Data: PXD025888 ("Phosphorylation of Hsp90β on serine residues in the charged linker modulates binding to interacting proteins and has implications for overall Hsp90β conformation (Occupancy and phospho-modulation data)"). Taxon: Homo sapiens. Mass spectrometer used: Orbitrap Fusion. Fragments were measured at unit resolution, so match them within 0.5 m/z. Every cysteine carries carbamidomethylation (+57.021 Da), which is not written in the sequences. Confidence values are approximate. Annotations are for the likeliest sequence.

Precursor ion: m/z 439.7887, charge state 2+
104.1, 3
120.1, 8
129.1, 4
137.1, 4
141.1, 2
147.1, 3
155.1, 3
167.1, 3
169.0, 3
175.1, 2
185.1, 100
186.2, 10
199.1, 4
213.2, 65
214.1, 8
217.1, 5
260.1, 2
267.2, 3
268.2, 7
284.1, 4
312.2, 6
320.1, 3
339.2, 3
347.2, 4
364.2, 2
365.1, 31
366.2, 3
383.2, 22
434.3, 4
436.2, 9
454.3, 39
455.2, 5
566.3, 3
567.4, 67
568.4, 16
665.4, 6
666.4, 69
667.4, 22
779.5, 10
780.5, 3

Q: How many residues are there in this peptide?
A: Its length is 8 residues.

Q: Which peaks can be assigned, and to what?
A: y1-H2O (167.1), y1 or a2 (185.1), b2 (213.2), y2-H2O (268.2), b3 (312.2), y3 (383.2), y4-H2O (436.2), y4 (454.3), y4 isotope (455.2), y5 (567.4), y5 isotope (568.4), y6 (666.4), y6 isotope (667.4), y7 (779.5), y7 isotope (780.5)

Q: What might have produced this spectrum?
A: VLVLAPTR(+10) (99%)

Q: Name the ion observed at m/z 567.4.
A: m/z 567.4 represents y5, namely the last 5 residues (LAPTR), charge 1+.

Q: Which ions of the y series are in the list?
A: y3, y4, y5, y6 and y7.